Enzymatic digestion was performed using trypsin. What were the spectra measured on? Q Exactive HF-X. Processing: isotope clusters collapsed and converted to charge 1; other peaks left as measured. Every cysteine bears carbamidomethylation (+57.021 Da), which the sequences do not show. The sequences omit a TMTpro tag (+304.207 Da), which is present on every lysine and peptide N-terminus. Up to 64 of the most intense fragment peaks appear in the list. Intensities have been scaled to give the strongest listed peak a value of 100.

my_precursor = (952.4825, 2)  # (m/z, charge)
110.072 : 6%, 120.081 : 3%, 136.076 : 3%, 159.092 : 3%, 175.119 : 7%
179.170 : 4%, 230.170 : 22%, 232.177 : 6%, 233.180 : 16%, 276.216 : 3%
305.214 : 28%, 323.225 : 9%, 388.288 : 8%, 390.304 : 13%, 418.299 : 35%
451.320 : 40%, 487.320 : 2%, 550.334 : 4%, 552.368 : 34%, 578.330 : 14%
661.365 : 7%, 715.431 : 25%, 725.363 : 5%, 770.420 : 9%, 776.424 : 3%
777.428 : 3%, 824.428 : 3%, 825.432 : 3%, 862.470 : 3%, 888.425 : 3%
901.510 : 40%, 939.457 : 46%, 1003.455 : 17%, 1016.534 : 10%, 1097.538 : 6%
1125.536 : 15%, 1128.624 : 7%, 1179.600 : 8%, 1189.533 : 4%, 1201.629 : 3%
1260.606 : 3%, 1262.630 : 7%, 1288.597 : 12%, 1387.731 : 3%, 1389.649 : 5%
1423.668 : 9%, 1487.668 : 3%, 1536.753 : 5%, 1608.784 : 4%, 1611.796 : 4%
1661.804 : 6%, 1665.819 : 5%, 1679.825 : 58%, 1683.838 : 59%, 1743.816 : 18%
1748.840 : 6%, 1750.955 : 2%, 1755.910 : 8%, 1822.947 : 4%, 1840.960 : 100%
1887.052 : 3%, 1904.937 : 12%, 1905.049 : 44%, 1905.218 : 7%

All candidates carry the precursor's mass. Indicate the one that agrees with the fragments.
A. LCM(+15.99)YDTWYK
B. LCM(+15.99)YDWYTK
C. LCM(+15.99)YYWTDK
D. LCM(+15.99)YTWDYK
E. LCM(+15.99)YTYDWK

B

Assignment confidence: 99%
Explained peaks: 136.08 = immonium Y, 159.09 = immonium W, 305.21 = intact tag, 390.30 = a1, 418.30 = b1, 451.32 = y1, 550.33 = a2, 552.37 = y2, 578.33 = b2, 661.37 = b3-CH4SO, 715.43 = y3, 725.36 = b3, 824.43 = b4-CH4SO, 825.43 = b4-CH4SO 13C, 888.43 = b4, 901.51 = y4, 939.46 = b5-CH4SO, 1003.46 = b5, 1016.53 = y5, 1125.54 = b6-CH4SO, 1179.60 = y6, 1189.53 = b6, 1262.63 = y7-CH4SO, 1288.60 = b7-CH4SO, 1389.65 = b8-CH4SO